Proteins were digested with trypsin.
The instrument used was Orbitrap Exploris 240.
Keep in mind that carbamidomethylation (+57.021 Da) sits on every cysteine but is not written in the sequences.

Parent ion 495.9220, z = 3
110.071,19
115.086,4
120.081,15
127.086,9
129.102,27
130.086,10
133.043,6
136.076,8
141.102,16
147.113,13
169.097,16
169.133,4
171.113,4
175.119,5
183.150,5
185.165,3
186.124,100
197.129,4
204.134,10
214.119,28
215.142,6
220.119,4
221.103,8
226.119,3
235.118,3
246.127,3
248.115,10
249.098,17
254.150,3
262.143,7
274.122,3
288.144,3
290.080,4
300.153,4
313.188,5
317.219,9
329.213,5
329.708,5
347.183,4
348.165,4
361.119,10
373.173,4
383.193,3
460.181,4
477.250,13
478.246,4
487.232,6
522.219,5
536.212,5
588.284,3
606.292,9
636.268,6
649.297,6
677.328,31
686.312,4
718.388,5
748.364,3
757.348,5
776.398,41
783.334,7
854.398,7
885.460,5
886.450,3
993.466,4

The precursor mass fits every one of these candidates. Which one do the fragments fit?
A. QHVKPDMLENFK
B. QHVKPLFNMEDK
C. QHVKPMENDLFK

QHVKPLFNMEDK, option B.

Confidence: 99%
Assigned peaks:
mz,ion
129.102,y1-H2O+
110.071,imm. H
249.098,b2-NH3+
120.081,imm. F
147.113,y1+
130.086,y1-NH3+
248.115,b2-H2O+
262.143,y2+
783.334,y6+
636.268,y5+
522.219,y4+
348.165,b3-NH3+
373.173,y3-H2O+
347.183,b3-H2O+
993.466,y8+
Likely also present: NVVAECLGK (2+), giving y2+ 204.134, b2+ 214.119, b3+ 313.188, y3+ 317.219, y4+ 477.250, y5+ 606.292, y6+ 677.328, y7+ 776.398